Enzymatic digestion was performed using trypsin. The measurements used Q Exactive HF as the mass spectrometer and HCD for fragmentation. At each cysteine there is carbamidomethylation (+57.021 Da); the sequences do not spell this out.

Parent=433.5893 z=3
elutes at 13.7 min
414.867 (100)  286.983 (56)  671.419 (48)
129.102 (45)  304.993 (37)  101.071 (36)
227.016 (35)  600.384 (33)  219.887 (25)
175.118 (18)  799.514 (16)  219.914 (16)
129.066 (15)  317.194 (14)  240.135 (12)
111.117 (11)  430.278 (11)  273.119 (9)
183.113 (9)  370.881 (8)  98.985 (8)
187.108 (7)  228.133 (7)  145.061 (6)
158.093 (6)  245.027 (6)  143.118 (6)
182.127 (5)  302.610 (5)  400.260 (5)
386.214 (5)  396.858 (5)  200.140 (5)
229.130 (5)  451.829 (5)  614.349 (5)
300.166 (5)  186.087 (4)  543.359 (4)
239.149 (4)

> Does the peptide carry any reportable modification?
The answer is no.

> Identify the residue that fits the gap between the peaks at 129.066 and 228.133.
Here the gap is 99.067, a match for valine (V) with its residue mass of 99.068.

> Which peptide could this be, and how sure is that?
GAVSGQKAGLIAAR
Estimated probability: 99%

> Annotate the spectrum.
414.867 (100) [?]  286.983 (56) [?]  671.419 (48) [y_7]
129.102 (45) [?]  304.993 (37) [?]  101.071 (36) [a_2]
227.016 (35) [?]  600.384 (33) [y_6]  219.887 (25) [?]
175.118 (18) [y_1]  799.514 (16) [y_8]  219.914 (16) [?]
129.066 (15) [b_2]  317.194 (14) [y_3]  240.135 (12) [?]
111.117 (11) [?]  430.278 (11) [y_4]  273.119 (9) [internal-SGQ]
183.113 (9) [?]  370.881 (8) [?]  98.985 (8) [?]
187.108 (7) [?]  228.133 (7) [b_3]  145.061 (6) [?]
158.093 (6) [y_1-17]  245.027 (6) [?]  143.118 (6) [?]
182.127 (5) [?]  302.610 (5) [?]  400.260 (5) [y_8^2+]
386.214 (5) [?]  396.858 (5) [?]  200.140 (5) [a_3]
229.130 (5) [y_2-17]  451.829 (5) [?]  614.349 (5) [?]
300.166 (5) [y_3-17]  186.087 (4) [?]  543.359 (4) [y_5]
239.149 (4) [?]

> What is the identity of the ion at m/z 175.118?
The ion observed at m/z 175.118 is y_1. It represents the last residue (R), charge 1+.

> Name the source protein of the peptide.
Large ribosomal subunit protein uL2B (RPL2B, P0CX46), residues 228 to 241.

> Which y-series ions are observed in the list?
y1, y3, y4, y5, y6, y7 and y8.